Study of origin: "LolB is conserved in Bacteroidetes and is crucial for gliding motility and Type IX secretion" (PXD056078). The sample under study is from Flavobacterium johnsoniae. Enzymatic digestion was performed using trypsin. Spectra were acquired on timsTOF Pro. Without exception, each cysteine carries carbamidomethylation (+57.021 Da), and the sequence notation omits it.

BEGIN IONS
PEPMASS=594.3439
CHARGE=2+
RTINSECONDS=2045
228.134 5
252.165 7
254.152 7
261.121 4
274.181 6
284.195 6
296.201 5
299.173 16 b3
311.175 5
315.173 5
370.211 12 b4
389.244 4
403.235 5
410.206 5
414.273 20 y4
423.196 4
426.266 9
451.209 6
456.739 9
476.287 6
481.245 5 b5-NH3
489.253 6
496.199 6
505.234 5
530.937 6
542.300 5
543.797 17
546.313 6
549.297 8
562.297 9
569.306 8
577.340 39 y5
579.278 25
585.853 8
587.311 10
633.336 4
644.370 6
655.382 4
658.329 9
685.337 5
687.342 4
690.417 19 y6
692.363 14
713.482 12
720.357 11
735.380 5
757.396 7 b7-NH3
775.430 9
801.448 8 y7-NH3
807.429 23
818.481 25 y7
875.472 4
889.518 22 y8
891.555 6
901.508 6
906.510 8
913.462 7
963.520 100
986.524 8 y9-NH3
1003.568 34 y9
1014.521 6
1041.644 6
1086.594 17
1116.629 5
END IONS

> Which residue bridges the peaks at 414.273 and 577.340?
Difference 163.067, in line with tyrosine (Y) (residue mass 163.063).

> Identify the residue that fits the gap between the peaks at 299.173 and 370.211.
For a gap of 71.038, the match is alanine (A), with residue mass 71.037.

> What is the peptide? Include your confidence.
1) ALNAQLYGPLK	0.99

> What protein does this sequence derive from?
G-D-S-L family lipolytic protein (SAMN05444388_10812, A0A1M5R563), residues 292 to 302.